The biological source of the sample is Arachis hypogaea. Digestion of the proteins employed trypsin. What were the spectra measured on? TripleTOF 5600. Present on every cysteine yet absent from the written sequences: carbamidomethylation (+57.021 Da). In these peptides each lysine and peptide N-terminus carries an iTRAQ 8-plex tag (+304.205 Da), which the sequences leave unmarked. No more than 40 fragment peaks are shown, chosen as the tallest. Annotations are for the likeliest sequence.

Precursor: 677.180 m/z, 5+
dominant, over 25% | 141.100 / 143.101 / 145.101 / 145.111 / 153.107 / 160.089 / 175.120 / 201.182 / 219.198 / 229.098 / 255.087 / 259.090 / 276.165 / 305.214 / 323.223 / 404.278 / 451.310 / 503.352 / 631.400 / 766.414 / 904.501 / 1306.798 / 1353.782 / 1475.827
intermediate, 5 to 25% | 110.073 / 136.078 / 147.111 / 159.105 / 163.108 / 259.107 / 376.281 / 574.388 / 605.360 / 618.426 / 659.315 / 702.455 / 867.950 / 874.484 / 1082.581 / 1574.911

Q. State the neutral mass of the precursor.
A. Evaluating 5 × (m/z − 1.00728) gives 3380.864 Da.

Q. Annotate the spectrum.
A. 451.31: y1 +K, 766.41: y4 +GEE, 1475.83: y7 +NYK, 1574.91: y8 +V, 404.28: b1 +V, 503.35: b2 +V, 574.39: b3 +A, 631.40: b4 +G, 702.46: b5 +A, 874.48: b7 +GD, 1306.80: b8 +K, 904.50: b12^2, 376.28: a1, 136.08: Imm-Y, 305.21: whole tag

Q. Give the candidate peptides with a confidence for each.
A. VVAGAGDKPMICVNYKGEEK
Match probability: 99%

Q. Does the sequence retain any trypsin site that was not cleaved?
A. 1, located after K16.

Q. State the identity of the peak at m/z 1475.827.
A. The peak at m/z 1475.827 is the ion y7, which here means the last 7 residues (NYKGEEK), charge 1+.